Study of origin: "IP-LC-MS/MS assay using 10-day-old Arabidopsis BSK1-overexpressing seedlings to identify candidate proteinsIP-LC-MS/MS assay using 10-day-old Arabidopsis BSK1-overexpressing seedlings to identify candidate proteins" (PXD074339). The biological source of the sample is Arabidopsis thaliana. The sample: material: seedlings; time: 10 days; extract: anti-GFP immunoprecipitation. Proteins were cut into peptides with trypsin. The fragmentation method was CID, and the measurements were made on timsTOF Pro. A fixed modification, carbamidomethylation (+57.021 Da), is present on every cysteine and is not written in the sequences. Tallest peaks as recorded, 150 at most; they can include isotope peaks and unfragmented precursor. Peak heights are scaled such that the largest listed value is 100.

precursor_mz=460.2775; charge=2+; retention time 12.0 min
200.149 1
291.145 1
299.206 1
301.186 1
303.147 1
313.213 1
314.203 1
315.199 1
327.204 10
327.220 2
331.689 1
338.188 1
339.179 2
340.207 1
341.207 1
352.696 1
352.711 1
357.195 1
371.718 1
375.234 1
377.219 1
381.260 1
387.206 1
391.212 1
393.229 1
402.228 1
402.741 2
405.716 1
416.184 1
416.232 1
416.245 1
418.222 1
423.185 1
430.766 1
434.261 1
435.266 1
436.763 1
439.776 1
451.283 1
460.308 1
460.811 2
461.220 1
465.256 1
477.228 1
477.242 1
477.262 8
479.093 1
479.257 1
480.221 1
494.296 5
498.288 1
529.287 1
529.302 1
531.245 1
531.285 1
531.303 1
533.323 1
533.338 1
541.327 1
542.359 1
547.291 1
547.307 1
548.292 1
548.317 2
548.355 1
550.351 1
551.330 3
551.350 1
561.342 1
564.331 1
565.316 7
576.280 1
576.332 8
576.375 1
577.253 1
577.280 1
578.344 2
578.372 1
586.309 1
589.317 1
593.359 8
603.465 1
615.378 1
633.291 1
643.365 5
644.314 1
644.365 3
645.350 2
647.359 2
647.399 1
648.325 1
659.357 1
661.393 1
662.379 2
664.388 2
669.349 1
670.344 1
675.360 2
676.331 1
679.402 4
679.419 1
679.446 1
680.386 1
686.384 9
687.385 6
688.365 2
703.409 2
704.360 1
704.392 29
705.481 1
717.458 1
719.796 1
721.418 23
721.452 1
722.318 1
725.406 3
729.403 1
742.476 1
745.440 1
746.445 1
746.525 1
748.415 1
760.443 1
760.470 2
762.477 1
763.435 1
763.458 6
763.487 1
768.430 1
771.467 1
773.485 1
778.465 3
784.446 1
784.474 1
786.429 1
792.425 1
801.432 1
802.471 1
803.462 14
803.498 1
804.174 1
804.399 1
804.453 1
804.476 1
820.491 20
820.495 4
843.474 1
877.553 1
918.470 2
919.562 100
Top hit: VVQVYRR (confident, 98%)
PTMs: none
Formula: C41H70N14O10
Calculated monoisotopic mass: 918.5399 Da
Bond coverage: 5 of 6
Precursor neutral mass: 918.540 Da
Peak annotations:
ion	m/z
a3	299.206
y2-18	313.213
b3	327.204
y5-17^2	352.696
y6-17^2	402.228
prec-18^2	451.283
y3-17	477.262
y3	494.296
internal QVYR	547.307
y4-17	576.332
y4	593.359
y5-17	704.392
y5	721.418
b6	745.440
y6-17	803.462
y6	820.491
prec	919.562